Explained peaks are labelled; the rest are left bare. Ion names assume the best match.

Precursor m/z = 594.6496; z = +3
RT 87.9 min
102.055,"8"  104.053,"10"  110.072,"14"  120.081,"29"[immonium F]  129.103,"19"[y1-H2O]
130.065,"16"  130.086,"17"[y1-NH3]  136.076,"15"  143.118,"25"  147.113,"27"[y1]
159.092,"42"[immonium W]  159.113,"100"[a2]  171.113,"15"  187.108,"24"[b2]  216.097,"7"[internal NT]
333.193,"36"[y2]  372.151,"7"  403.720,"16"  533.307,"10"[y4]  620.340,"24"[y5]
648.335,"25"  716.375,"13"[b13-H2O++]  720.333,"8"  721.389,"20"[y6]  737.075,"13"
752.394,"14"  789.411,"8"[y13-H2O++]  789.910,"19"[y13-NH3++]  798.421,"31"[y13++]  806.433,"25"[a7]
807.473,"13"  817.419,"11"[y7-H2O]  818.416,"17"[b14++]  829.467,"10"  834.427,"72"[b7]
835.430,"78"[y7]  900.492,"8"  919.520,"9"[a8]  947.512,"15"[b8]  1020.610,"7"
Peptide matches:
  SVFRTGWINTSSIWK	99%
Elemental formula: C83H124N22O22; Mass error: +0.5 ppm; Intensity explained: 75%; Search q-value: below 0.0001; Protein match: Isoleucine--tRNA ligase, mitochondrial (Iars2, Q8BIJ6); Protein positions: 857-871; Species: Mus musculus; Precursor neutral mass: 1780.927 Da; Residues the ladder does not order: S1-V2, F3-W7, S12-I13

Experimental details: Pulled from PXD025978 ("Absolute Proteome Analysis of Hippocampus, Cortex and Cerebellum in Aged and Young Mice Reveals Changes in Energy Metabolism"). This one is from Mus musculus. Conditions of this sample: strain: C57BL/10J; extract: SDS lysate, MED FASP LysC and trypsin digest. Protease for the digest: trypsin. Instrument: Q Exactive HF; fragmentation: HCD.